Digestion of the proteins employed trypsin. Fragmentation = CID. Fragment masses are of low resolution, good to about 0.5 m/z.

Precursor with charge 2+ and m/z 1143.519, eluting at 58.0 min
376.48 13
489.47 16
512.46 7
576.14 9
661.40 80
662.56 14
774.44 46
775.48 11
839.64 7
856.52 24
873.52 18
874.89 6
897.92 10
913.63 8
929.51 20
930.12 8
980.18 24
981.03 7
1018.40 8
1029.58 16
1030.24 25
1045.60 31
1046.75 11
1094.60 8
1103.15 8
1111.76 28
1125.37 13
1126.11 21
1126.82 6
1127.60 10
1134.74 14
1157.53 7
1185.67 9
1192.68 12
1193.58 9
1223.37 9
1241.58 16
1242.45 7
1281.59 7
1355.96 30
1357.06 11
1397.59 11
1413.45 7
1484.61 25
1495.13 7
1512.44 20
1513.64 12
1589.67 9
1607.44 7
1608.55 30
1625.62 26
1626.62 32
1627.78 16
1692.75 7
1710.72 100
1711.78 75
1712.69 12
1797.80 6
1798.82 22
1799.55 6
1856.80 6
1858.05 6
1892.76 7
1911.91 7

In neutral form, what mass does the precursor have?
Computed: 2285.023 Da. Method: (m/z − 1.00728) × 2.

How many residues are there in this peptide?
20 residues.

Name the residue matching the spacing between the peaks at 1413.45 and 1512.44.
A difference of 98.99 is observed; it matches valine (V), residue mass 99.07.

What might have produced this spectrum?
VEVTM[+15.9949]PEEYM[+15.9949]GDVIGDINSR (very strong)

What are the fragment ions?
489.47 -> y4; 576.14 -> b5; 661.40 -> y6; 662.56 -> y6+i; 774.44 -> y7; 775.48 -> y7+i; 873.52 -> y8; 929.51 -> y16^2; 980.18 -> y17^2; 1029.58 -> y18^2; 1045.60 -> y10; 1046.75 -> y10+i; 1094.60 -> b9; 1134.74 -> precursor-H2O^2; 1192.68 -> y11; 1193.58 -> y11+i; 1241.58 -> b10; 1242.45 -> b10+i; 1281.59 -> b11-NH3; 1413.45 -> b12; 1484.61 -> y13; 1512.44 -> b13; 1513.64 -> b13+i; 1625.62 -> b14; 1626.62 -> b14+i; 1692.75 -> y15-H2O; 1710.72 -> y15; 1711.78 -> y15+i; 1797.80 -> b16; 1892.76 -> b17-H2O